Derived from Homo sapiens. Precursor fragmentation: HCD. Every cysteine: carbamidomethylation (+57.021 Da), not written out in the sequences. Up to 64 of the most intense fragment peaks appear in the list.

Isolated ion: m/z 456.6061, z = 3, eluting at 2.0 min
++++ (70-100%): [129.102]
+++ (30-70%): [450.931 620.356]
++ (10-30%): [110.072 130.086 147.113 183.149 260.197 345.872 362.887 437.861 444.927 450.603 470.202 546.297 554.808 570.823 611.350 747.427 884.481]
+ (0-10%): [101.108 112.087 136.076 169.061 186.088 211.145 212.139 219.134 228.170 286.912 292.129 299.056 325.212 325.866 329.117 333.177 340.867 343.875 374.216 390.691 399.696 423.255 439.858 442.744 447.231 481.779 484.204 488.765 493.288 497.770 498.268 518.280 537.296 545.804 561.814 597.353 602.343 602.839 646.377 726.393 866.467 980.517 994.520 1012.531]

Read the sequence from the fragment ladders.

The precursor sits at m/z 456.6061 with charge 3+, so the neutral mass is 1366.796 Da.

y ladder, starting at 19.018 for water plus a proton, read from the C-terminus:
y1 147.113: +128.095 = K
y2 260.197: +113.084 = L/I
y4 518.280: +258.083 = a mass that would fit E + E
y5 646.377: +128.097 = K
y6 747.427: +101.050 = T
y7 884.481: +137.054 = H
y8 1012.531: +128.050 = Q
MH+ exceeds the last y ion by 355.27, corresponding to an unresolved gap

So far the sequence reads <355.27>QHTK<258.083>LK, with masses in place of the unread parts. L = Leu or Ile.

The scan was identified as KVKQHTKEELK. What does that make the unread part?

355.27: KVK, 355.258 by calculation
258.083: EE, 258.085 by calculation
Peptide mass: 1366.793 Da (calculated).

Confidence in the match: confident
Ion assignments: 101.108 is a1 | 110.072 is Imm-H | 129.102 is y1-H2O | 130.086 is y1-NH3 | 147.113 is y1 | 211.145 is b2-NH3 | 228.170 is b2 | 260.197 is y2 | 374.216 is y6++ | 442.744 is y7++ | 450.603 is parent-H2O+++ | 450.931 is parent-NH3+++ | 481.779 is b8-NH3++ | 493.288 is internal VKQH | 497.770 is y8-H2O++ | 518.280 is y4 | 545.804 is b9-H2O++ | 546.297 is b9-NH3++ | 554.808 is b9++ | 561.814 is y9-H2O++ | 570.823 is y9++ | 602.343 is b10-H2O++ | 602.839 is b10-NH3++ | 611.350 is b10++ | 620.356 is y10++ | 646.377 is y5 | 747.427 is y6 | 866.467 is y7-H2O | 884.481 is y7 | 994.520 is y8-H2O | 1012.531 is y8